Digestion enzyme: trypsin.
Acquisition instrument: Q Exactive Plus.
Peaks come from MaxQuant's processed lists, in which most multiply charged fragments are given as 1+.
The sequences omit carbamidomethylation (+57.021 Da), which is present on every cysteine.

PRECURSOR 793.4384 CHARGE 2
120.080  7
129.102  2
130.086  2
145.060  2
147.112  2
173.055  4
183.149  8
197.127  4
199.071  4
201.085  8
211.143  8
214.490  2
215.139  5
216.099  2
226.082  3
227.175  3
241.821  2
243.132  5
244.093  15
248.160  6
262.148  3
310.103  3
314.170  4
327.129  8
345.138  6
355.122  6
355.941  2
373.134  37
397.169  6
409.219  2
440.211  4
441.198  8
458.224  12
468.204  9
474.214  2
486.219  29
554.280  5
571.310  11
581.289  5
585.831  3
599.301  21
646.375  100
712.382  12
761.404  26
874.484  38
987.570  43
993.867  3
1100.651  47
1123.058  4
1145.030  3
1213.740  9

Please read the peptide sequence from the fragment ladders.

The precursor ion (m/z 793.4384, charge 2+) has a neutral mass of 1584.862 Da.

y-ion series, C-terminus onward, starting at 19.018 (water plus a proton):
y1 147.112: +128.094 = K
y2 248.160: +101.048 = T
y 646.375: +398.215 = a gap, not read here
y 761.404: +115.029 = D
y 874.484: +113.080 = L/I
y 987.570: +113.086 = L/I
y 1100.651: +113.081 = L/I
y 1213.740: +113.089 = L/I
From: last y ion; to: whole peptide (MH+); difference: 372.13 = a gap, not read here

b series, N-terminal residue first, counted from a proton (1.007):
b2 173.055: +172.048 = a gap that could be D + G
b3 244.093: +71.038 = A
b4 373.134: +129.041 = E
b5 486.219: +113.085 = L/I
b6 599.301: +113.082 = L/I
b7 712.382: +113.081 = L/I

That gives [172.048 Da]AELLLLD[398.215 Da]TK; these steps do not settle the rest. Mass does not tell L from I, so L stands for either.

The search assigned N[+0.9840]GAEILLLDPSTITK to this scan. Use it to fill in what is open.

172.048: N[+0.9840]G, 172.048 by calculation
398.215: PSTI, 398.217 by calculation
The peptide's calculated mass is 1584.861 Da.

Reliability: 0.99
Explained peaks: y1-H2O (129.102), y1-NH3 (130.086), a2 (145.060), y1 (147.112), b2 (173.055), internal TI-H2O (197.127), internal AE (201.085), internal TI (215.139), a3 (216.099), b3-H2O (226.082), internal IL (227.175), internal EI (243.132), b3 (244.093), y2 (248.160), internal AEI (314.170), a4 (345.138), b4-H2O (355.122), b4 (373.134), a5 (458.224), b5-H2O (468.204), b5 (486.219), a6 (571.310), b6-H2O (581.289), b6 (599.301), y6 (646.375), b7 (712.382), y7 (761.404), y8 (874.484), y9 (987.570), y10 (1100.651), y11 (1213.740)